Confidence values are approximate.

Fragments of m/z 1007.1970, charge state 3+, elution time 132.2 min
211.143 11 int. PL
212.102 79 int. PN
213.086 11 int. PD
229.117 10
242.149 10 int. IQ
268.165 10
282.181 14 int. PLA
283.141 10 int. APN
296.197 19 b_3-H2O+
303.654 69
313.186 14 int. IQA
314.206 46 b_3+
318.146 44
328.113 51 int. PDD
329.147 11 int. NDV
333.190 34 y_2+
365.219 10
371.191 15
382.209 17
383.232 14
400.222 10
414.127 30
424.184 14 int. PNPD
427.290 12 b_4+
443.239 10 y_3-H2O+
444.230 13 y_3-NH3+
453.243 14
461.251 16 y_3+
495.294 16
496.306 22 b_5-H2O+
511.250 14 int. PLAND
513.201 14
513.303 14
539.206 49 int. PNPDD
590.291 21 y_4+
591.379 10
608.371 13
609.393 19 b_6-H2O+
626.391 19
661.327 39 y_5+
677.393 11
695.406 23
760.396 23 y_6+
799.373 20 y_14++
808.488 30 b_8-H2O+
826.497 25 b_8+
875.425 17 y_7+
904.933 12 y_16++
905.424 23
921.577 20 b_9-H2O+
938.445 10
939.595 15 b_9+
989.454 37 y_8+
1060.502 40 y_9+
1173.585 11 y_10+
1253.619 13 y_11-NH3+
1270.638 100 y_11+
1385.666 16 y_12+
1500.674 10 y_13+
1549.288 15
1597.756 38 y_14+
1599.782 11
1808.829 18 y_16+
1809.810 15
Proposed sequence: TVLLSIQALLSAPNPDDPLANDVAEQWK selected as M+1 (0.90)
Mods: none
Formula: C135H216N34O44
Bond coverage: 18 of 27
Observed mass: 3018.569 Da (M+1 peak)

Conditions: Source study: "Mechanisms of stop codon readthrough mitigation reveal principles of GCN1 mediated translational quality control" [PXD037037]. Species listed for the study: Caenorhabditis elegans and Homo sapiens. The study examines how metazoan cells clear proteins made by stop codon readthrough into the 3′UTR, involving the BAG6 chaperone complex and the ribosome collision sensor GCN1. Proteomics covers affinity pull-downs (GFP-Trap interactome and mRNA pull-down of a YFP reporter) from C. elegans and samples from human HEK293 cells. Proteins were subjected to digestion with trypsin. The peptide ions were fragmented by HCD; the mass spectrometer was Q Exactive HF.